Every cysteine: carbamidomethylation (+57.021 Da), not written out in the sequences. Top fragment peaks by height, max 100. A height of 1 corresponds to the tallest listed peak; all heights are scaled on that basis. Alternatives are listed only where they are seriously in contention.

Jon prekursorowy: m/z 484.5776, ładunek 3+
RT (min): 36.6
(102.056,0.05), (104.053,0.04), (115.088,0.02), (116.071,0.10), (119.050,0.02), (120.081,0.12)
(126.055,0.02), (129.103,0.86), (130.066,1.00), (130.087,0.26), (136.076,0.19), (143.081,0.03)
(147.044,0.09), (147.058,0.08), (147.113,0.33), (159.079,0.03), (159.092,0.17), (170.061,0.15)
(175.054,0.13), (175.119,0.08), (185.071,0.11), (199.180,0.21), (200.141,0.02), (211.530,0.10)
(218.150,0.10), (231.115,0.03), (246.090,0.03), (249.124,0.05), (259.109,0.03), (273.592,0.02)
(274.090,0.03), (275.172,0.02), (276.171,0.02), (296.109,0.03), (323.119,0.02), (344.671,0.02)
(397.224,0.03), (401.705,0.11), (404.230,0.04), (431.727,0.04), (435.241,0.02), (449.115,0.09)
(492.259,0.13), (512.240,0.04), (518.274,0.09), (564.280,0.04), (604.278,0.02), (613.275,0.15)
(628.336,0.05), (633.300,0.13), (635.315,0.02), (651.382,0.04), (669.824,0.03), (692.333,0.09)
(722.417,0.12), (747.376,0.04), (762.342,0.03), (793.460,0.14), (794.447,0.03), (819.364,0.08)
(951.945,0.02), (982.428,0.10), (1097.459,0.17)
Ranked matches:
* IIKDYGEDNWAK - firm, 99%
Modifications: none; Elemental formula: C66H98N16O21; Calculated monoisotopic mass: 1450.7092 Da; Error: +1.2 ppm; Explained intensity: 48%; Cleavages seen: 11 of 11; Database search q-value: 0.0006; From protein: Ribosomal RNA small subunit methyltransferase H (rsmH, Q182Z2); Position in protein: 151-162; Order not fixed by the main ion series: none
Fragment ions: y1 = 147.11, y2 = 218.15, y3 = 404.23, y4 = 518.27, y5 = 633.30, y6 = 762.34, y7 = 819.36, y8 = 982.43, y9 = 1097.46, y10 2+ = 613.28, y11 2+ = 669.82, y1-H2O = 129.10, y1-NH3 = 130.09, y2-H2O = 200.14, y10-H2O 2+ = 604.28, b7-NH3 2+ = 401.71, a2 = 199.18, imm(E) = 102.06, imm(Y) = 136.08, imm(W) = 159.09

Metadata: Sample from Clostridioides difficile 630. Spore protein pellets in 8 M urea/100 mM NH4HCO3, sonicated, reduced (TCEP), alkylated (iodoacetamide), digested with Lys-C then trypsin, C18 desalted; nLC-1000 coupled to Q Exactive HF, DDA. Experimental condition: strain: 630; material: spores; extract: total spore proteins, urea 8 M. Peptides were produced with trypsin as the protease. Spectra were recorded on Q Exactive HF using HCD fragmentation.